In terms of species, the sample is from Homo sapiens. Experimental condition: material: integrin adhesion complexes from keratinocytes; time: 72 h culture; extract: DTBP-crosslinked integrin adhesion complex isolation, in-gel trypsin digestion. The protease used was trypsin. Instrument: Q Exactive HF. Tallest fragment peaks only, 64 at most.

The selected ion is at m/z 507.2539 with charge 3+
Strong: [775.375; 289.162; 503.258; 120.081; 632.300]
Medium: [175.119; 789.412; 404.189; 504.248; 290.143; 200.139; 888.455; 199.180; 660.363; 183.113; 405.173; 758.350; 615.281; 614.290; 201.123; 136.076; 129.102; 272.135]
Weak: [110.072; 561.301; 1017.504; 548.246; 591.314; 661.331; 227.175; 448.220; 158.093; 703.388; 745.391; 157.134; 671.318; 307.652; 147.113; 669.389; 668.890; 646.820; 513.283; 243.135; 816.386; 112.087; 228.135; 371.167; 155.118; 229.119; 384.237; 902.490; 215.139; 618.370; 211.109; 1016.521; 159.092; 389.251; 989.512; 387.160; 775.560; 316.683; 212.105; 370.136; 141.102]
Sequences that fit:
  NLREFDLQ(+0.98)VDNR	0.95
Modifications: deamidation on Q8
Chemical formula: C64H102N20O23
Precursor error: -1.8 ppm
Species: Homo sapiens
Neutral mass: 1518.740 Da
Stretches of unproven order: N1-L2, F5-D6
What each peak is: 175.12 y1 | 289.16 y2 | 404.19 y3 | 503.26 y4 | 632.30 y5 | 745.39 y6 | 504.25 y8++ | 646.82 y10++ | 228.14 b2 | 384.24 b3 | 513.28 b4 | 775.38 b6 | 888.46 b7 | 1017.50 b8 | 158.09 y1-NH3 | 272.14 y2-NH3 | 387.16 y3-NH3 | 614.29 y5-H2O | 615.28 y5-NH3 | 307.65 y5-H2O++ | 211.11 b2-NH3 | 758.35 b6-NH3 | 200.14 a2 | 989.51 a8 | 201.12 int(DL-CO) | 215.14 int(LQ(+0.98)-CO) | 229.12 int(DL) | 243.14 int(LQ(+0.98)) | 548.25 int(REFD) | 112.09 R-NH3 immonium | 120.08 F immonium